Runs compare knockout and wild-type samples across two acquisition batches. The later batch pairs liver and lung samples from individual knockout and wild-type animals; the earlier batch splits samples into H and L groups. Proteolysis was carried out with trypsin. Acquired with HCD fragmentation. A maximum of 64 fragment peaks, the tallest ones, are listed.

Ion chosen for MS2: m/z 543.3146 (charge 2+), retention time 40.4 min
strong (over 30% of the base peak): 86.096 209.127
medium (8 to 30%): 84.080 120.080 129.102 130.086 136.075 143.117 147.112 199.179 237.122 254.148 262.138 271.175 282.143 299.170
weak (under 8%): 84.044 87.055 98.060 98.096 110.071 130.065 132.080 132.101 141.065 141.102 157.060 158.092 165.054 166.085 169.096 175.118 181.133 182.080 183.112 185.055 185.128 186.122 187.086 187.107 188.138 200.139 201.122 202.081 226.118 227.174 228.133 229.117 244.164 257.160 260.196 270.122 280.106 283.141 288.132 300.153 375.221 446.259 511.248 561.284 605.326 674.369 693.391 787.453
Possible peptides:
1. [Carbamidomethyl]-QLLADLIDK, 0.70
Observed mass: 1084.615 Da
Labelled peaks:
| m/z | ion |
|---|---|
| 84.044 | immonium Q-NH3 |
| 84.080 | immonium K-NH3 |
| 86.096 | immonium L/I |
| 129.102 | y1-H2O |
| 130.086 | y1-NH3 |
| 147.112 | y1 |
| 158.092 | a1 |
| 262.138 | y2 |
| 271.175 | a2 |
| 282.143 | b2-NH3 |
| 299.170 | b2 |
| 300.153 | internal LAD |
| 375.221 | y3 |
| 674.369 | y6 |
| 693.391 | b6-H2O |
| 787.453 | y7 |